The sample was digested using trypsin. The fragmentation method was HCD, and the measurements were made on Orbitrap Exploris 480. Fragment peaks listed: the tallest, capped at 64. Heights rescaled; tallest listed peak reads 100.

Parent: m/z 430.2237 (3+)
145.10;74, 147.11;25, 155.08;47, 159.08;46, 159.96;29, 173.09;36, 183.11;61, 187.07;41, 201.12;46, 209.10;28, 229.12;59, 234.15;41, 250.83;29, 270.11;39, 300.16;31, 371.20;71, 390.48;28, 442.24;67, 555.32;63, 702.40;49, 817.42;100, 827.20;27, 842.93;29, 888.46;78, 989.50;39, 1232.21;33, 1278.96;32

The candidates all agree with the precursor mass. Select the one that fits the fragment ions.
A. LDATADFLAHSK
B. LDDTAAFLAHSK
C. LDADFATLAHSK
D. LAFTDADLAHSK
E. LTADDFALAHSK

Answer: A
Tally of matched b and y ions: 11 for A, 7 for B, 8 for C, 5 for D and 6 for E.

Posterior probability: 0.99
Labelled peaks:
y1	147.11
y2	234.15
y3	371.20
y4	442.24
y5	555.32
y6	702.40
y7	817.42
y8	888.46
y9	989.50
b2	229.12
b3	300.16
a2	201.12
internal AT-CO	145.10
internal AT-H2O	155.08
internal DA-CO	159.08
internal AT	173.09
internal DA	187.07
internal AH	209.10